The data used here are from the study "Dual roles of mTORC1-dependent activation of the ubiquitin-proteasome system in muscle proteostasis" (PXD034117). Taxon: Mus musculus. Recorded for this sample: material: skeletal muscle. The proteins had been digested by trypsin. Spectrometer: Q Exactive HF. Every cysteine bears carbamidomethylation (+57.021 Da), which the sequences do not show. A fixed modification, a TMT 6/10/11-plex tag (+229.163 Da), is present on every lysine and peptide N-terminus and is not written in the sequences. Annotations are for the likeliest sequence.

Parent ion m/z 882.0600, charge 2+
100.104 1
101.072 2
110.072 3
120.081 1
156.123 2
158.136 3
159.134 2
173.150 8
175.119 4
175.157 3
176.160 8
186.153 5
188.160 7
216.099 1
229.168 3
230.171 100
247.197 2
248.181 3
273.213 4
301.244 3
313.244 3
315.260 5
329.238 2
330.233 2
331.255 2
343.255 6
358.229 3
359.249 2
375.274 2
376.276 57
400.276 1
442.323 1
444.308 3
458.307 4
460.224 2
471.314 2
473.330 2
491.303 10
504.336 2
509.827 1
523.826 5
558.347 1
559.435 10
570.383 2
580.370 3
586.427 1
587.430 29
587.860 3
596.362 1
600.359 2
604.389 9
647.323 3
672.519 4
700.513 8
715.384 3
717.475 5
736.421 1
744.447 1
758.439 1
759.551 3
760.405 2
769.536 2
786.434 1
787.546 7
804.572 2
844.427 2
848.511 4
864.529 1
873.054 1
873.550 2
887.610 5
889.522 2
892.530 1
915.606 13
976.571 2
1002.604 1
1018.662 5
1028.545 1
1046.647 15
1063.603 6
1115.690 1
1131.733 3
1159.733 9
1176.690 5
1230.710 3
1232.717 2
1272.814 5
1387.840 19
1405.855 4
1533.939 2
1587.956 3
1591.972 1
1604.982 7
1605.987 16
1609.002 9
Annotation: Q immonium at 101.072; int SQ at 216.099; whole tag at 230.171; y1-NH3 at 359.249; y1 at 376.276; b4++ at 458.307; int LSQM at 460.224; y2 at 491.303; b5++ at 523.826; a1 at 559.435; b6++ at 580.370; b1 at 587.430; y3 at 604.389; a2 at 672.519; b2 at 700.513; y4 at 717.475; a3 at 759.551; b3-H2O at 769.536; b3 at 787.546; y5 at 848.511; p-H2O++ at 873.054; p-NH3++ at 873.550; a4 at 887.610; b4 at 915.606; y6 at 976.571; b5 at 1046.647; y7 at 1063.603; a6 at 1131.733; b6 at 1159.733; y8 at 1176.690; b7 at 1272.814; b8 at 1387.840
Plausible peptides: {"KLSQMILDK": "confident"}
Modified residues: only the fixed ones
Theoretical neutral mass: 1762.0995 Da
Error: +3.4 ppm
Intensity explained: 65%
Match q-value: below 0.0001
Taxon: Mus musculus
Measured neutral mass: 1762.105 Da
Order not fixed by the main ion series: none
Probable second peptide in the scan: QLEDELATMQK (2+, m/z 882.49): b2 at 471.314; y2 at 504.336; b3 at 600.359; b4 at 715.384; y4 at 736.421; b5 at 844.427; b7 at 1028.545